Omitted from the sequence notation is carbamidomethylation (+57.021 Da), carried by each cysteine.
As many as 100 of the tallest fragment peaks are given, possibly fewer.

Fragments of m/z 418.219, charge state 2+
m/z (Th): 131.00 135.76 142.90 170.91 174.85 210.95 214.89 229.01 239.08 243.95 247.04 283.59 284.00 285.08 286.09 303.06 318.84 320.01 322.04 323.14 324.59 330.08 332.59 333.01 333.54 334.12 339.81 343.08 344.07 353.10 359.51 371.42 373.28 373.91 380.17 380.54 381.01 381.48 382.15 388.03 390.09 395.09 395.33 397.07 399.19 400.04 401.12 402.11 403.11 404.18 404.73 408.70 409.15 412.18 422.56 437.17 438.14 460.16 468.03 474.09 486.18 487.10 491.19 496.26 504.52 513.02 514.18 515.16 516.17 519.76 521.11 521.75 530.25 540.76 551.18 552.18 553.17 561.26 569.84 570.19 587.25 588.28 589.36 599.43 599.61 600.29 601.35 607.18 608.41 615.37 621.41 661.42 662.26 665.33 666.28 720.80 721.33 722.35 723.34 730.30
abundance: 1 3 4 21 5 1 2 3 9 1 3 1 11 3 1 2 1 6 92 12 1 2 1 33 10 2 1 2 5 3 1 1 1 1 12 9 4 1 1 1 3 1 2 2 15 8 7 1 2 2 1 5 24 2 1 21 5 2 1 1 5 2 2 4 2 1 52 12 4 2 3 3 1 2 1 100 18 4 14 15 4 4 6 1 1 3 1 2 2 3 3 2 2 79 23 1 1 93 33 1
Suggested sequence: IGIDDFR [99%]
PTMs: none | Formula: C37H58N10O12 | Matched intensity: 71% | Bonds covered: 5 of 6 | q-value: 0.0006 | Neutral mass: 834.423 Da | Residues whose order the peaks leave open: F6-R7
Fragment ions: 322.04 y2 | 437.17 y3 | 552.18 y4 | 665.33 y5 | 333.01 y5^2 | 722.35 y6 | 170.91 b2 | 284.00 b3 | 399.19 b4 | 514.18 b5 | 496.26 b5-H2O | 409.15 parent-H2O^2 | 438.14 y3 13C | 515.16 b5 13C | 553.17 y4 13C | 666.28 y5 13C | 723.34 y6 13C

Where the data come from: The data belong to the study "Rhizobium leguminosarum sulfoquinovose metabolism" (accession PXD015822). Sample origin: Rhizobium cf. leguminosarum. The peptides come from proteins digested with trypsin. Instrument and fragmentation method: LTQ Orbitrap Elite, CID. MS2 resolution: low (0.5 m/z tolerance).